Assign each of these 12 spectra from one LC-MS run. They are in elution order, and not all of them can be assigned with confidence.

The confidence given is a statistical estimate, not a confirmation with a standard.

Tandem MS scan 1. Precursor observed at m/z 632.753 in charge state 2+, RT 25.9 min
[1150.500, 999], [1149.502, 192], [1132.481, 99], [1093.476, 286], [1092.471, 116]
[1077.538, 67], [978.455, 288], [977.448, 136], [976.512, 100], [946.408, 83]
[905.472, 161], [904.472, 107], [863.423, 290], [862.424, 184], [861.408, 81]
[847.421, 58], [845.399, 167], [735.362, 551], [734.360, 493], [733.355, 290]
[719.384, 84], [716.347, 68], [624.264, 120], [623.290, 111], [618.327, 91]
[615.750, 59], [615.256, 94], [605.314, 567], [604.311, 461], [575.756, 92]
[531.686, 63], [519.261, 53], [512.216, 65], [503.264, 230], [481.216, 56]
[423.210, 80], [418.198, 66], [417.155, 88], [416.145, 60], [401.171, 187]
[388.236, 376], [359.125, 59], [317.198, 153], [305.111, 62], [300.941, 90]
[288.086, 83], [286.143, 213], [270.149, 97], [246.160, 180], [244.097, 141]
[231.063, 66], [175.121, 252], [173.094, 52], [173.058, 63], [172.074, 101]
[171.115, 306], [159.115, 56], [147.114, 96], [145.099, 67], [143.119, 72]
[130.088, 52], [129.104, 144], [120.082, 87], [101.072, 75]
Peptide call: none found

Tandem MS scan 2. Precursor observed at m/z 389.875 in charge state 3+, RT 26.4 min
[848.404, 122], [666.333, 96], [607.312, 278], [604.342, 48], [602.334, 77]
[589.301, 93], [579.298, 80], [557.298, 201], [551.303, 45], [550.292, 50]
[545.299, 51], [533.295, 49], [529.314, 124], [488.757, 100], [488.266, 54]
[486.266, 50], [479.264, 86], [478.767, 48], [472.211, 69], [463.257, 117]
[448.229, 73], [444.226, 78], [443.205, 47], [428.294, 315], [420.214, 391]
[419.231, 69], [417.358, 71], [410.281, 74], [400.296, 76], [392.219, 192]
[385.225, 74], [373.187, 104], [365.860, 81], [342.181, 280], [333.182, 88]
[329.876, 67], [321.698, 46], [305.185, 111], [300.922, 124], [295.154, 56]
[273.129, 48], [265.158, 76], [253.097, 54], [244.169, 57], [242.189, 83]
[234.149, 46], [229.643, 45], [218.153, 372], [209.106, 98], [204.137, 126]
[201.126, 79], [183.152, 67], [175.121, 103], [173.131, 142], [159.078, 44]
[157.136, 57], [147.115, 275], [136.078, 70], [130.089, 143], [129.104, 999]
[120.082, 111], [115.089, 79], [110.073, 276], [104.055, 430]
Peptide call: no confident match

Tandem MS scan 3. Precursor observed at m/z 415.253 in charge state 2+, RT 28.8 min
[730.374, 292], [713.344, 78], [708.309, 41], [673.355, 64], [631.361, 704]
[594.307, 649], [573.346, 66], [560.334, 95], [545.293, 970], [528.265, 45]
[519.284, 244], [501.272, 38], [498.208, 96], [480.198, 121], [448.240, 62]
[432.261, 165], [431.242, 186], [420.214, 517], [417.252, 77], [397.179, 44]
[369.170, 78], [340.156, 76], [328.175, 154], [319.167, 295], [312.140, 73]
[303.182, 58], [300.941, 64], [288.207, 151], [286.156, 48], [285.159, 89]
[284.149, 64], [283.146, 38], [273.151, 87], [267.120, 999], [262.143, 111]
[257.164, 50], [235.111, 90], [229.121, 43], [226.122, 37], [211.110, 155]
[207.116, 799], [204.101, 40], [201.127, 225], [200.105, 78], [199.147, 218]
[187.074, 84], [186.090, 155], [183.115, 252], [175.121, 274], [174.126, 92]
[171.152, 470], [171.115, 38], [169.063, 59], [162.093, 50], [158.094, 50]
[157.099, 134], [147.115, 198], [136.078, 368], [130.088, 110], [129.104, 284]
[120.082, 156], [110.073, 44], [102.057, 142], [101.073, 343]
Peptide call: VVAQIGSR 0.60; alternatively something else 0.40
Explained peaks: 175.121 (y1); 432.261 (y4); 631.361 (y6); 199.147 (b2); 158.094 (y1-17); 171.152 (a2); 101.073 (imm Q)

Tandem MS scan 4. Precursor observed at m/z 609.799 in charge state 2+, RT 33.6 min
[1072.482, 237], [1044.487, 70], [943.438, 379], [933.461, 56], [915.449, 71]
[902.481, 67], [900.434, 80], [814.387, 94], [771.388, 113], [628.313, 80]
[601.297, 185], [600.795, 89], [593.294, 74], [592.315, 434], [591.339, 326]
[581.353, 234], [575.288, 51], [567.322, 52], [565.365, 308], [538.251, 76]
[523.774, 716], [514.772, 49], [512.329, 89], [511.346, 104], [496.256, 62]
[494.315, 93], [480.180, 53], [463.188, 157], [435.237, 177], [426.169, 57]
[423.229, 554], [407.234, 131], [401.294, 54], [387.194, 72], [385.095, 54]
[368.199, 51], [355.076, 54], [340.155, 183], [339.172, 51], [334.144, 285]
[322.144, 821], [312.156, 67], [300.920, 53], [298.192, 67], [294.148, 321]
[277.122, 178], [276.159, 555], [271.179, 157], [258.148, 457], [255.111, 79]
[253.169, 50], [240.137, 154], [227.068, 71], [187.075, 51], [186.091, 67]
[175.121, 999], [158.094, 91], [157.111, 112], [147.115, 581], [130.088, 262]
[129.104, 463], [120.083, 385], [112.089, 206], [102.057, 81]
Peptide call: GDLGREWEEK 0.95
Share of listed intensity explained: 36%
Backbone bonds with an ion: 6 of 9
Order not fixed by the main ion series: G1-D2, G4-E6
Explained peaks: 147.115 (y1); 276.159 (y2); 933.461 (y7); 523.774 (y8^2); 628.313 (b6); 814.387 (b7); 943.438 (b8); 1072.482 (b9); 129.104 (y1-18); 130.088 (y1-17); 387.194 (y3-18); 915.449 (y7-18); 514.772 (y8-18^2); 258.148 (a3); 1044.487 (a9); 600.795 (precursor-18^2); 102.057 (imm E); 112.089 (imm R-17)

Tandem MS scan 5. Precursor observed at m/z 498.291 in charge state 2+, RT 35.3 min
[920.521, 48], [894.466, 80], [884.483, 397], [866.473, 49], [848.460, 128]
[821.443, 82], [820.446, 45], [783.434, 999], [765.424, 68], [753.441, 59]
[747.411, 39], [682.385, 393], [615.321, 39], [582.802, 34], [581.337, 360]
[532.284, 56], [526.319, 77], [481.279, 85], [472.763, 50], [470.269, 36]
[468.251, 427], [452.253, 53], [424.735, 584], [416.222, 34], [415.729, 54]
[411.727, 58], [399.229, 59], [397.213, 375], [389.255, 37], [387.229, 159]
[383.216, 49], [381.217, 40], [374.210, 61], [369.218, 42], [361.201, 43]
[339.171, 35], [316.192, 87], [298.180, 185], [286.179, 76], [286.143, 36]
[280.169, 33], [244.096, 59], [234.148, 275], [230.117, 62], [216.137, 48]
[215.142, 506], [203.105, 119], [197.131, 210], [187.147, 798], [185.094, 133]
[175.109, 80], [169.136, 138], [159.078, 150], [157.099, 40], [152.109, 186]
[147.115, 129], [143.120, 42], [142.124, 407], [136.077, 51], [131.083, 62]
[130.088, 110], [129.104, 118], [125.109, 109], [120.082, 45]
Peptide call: EINIHTIR 0.30; alternatively something else 0.70
Explained peaks: 389.255 (y3); 526.319 (y4); 753.441 (y6); 470.269 (b4); 821.443 (b7); 339.171 (b3-18); 452.253 (b4-18); 215.142 (a2)
Probably mixed in: LTTTIAYSK, charge 2, m/z 499.29; its peaks: 147.115 (y1); 234.148 (y2); 316.192 (b3); 397.213 (y3); 468.251 (y4); 581.337 (y5); 682.385 (y6); 783.434 (y7); 884.483 (y8)

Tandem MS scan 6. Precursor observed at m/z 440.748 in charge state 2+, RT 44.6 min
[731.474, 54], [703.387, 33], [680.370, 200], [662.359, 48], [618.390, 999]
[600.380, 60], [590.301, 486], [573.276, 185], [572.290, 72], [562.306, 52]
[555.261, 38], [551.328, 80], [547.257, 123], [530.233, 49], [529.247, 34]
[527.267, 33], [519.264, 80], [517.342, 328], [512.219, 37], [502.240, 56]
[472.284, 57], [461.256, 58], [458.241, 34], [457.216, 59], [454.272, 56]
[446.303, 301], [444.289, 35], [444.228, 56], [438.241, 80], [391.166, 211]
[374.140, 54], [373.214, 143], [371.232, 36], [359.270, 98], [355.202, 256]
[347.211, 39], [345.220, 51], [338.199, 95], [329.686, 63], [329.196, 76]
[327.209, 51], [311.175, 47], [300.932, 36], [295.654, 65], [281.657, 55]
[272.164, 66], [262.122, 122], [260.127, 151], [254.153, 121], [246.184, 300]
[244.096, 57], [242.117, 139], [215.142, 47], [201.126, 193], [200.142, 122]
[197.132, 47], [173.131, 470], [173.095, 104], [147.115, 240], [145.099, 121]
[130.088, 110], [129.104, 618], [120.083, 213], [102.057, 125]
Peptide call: SLEISGFK 0.80; alternatively something else 0.20
Explained peaks: 147.115 (y1); 438.241 (y4); 551.328 (y5); 680.370 (y6); 201.126 (b2); 129.104 (y1-18); 130.088 (y1-17); 662.359 (y6-18); 173.131 (a2); 102.057 (imm E); 120.083 (imm F)
Probably mixed in: AKFNEITASLVK, charge 3, m/z 440.93; its peaks: 200.142 (b2); 246.184 (y2); 347.211 (b3); 359.270 (y3); 446.303 (y4); 461.256 (b4); 517.342 (y5); 590.301 (b5); 618.390 (y6); 703.387 (b6); 731.474 (y7)

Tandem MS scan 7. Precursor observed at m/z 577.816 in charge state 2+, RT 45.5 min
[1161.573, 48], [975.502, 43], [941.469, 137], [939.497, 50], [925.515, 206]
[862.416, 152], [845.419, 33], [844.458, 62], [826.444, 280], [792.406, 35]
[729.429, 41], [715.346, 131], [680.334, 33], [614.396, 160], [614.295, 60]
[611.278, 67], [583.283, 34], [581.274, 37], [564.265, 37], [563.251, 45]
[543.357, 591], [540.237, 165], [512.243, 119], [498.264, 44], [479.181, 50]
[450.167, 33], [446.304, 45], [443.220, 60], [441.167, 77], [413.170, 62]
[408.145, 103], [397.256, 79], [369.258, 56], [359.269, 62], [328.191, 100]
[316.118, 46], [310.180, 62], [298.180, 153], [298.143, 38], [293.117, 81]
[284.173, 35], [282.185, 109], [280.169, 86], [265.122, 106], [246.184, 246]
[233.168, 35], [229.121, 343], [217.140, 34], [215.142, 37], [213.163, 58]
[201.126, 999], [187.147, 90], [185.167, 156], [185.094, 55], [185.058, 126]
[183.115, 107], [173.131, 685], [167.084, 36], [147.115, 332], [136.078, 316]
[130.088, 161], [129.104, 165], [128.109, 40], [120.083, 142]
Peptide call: VLDDSIDIHK 0.80; alternatively something else 0.20
Explained peaks: 147.115 (y1); 284.173 (y2); 213.163 (b2); 328.191 (b3); 443.220 (b4); 129.104 (y1-18); 130.088 (y1-17); 310.180 (b3-18); 512.243 (b5-18); 185.167 (a2)

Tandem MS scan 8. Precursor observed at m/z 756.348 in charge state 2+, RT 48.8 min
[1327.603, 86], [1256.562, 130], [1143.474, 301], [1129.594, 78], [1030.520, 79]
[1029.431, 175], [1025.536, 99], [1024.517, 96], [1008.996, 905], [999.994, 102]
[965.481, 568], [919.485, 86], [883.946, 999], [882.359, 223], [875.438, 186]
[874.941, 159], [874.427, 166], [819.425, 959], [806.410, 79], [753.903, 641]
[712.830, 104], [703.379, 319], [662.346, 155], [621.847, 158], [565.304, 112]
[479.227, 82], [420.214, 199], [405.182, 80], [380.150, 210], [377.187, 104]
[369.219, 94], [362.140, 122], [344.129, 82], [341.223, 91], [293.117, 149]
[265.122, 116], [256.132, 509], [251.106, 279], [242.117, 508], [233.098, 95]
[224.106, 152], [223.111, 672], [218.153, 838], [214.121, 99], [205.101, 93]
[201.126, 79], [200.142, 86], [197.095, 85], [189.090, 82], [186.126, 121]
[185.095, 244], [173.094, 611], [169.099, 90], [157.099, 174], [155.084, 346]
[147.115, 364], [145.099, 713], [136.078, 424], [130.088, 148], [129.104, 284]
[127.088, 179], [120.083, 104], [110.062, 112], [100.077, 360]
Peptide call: unknown

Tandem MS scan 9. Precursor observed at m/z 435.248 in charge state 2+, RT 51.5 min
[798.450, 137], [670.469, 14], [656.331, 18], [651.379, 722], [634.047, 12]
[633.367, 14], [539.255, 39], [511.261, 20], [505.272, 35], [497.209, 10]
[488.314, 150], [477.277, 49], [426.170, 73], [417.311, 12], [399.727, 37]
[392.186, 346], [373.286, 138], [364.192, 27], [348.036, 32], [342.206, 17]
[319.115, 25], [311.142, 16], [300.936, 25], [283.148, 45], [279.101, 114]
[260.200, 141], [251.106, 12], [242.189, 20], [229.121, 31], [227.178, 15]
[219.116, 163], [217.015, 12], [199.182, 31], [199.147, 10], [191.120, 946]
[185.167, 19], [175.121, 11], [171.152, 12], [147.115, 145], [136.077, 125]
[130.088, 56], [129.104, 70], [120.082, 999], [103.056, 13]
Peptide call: AFYDLIK 0.95
Share of listed intensity explained: 94%
Backbone bonds with an ion: 6 of 6
Order not fixed by the main ion series: none
Explained peaks: 147.115 (y1); 260.200 (y2); 373.286 (y3); 488.314 (y4); 651.379 (y5); 798.450 (y6); 399.727 (y6^2); 219.116 (b2); 497.209 (b4); 129.104 (y1-18); 130.088 (y1-17); 242.189 (y2-18); 633.367 (y5-18); 191.120 (a2); 199.182 (LI-28 internal); 227.178 (LI internal); 229.121 (DL internal); 251.106 (YD-28 internal); 279.101 (YD internal); 283.148 (FY-28 internal); 311.142 (FY internal); 342.206 (DLI internal); 392.186 (YDL internal); 426.170 (FYD internal); 505.272 (YDLI internal); 539.255 (FYDL internal); 120.082 (imm F); 136.077 (imm Y)

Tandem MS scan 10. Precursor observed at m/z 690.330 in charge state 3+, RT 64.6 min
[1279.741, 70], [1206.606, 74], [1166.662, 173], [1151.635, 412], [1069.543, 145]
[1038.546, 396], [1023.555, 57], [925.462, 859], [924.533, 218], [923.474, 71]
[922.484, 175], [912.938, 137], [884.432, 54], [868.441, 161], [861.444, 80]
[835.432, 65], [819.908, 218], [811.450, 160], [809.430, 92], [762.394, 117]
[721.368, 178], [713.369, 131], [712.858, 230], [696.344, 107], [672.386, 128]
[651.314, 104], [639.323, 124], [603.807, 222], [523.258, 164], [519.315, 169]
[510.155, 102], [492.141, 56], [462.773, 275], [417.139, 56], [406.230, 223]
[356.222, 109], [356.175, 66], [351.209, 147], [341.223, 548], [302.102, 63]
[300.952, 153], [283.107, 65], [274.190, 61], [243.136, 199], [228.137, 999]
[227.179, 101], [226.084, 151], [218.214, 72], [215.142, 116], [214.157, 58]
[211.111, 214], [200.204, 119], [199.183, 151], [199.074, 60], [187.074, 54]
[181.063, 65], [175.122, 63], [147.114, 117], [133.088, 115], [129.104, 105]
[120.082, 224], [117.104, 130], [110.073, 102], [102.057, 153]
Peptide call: not identified

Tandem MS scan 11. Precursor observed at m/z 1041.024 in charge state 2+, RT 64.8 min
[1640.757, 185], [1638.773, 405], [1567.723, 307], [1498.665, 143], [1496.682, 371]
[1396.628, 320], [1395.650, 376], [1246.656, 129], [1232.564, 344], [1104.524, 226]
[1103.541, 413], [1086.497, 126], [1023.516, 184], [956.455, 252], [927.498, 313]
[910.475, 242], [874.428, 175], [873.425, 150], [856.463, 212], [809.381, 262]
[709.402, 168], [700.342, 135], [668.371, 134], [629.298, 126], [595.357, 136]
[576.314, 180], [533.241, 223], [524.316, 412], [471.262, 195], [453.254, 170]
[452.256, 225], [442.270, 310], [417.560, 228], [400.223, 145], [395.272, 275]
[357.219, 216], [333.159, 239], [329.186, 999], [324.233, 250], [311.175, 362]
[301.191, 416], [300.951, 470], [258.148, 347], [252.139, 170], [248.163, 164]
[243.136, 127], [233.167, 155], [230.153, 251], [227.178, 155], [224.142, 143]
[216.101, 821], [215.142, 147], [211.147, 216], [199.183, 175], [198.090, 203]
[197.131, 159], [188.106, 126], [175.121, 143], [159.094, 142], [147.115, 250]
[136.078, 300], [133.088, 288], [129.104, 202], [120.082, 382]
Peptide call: unassigned

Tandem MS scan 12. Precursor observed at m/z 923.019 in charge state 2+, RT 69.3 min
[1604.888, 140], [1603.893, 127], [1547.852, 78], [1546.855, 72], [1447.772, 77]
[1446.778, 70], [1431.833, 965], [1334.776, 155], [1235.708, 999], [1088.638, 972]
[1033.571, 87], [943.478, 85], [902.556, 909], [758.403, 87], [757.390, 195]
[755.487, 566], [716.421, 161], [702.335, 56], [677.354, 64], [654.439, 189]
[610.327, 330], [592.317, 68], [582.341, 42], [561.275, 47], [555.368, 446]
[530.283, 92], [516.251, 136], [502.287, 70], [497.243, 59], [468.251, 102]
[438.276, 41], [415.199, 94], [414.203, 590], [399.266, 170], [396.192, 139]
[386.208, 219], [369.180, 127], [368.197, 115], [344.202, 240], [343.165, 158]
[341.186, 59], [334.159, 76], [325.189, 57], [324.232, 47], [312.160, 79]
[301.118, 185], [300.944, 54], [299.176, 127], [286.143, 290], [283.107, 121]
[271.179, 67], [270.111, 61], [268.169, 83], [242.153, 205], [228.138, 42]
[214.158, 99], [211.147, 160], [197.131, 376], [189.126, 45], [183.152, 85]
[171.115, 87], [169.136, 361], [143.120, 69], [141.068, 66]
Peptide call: unknown

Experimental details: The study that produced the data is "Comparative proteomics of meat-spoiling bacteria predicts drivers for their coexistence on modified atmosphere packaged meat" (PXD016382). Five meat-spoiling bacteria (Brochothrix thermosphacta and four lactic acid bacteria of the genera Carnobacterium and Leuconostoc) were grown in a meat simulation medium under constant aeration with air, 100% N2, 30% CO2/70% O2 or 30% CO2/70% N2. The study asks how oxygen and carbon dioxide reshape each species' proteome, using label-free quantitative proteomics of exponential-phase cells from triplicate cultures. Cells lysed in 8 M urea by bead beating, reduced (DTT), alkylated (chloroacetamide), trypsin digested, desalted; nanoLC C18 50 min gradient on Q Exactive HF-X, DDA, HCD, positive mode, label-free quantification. Experimental condition: material: bacterial cells; medium: meat simulation medium; time: exponential growth phase. The protease used was trypsin. Spectra were acquired by HCD fragmentation; the instrument was Q Exactive HF-X.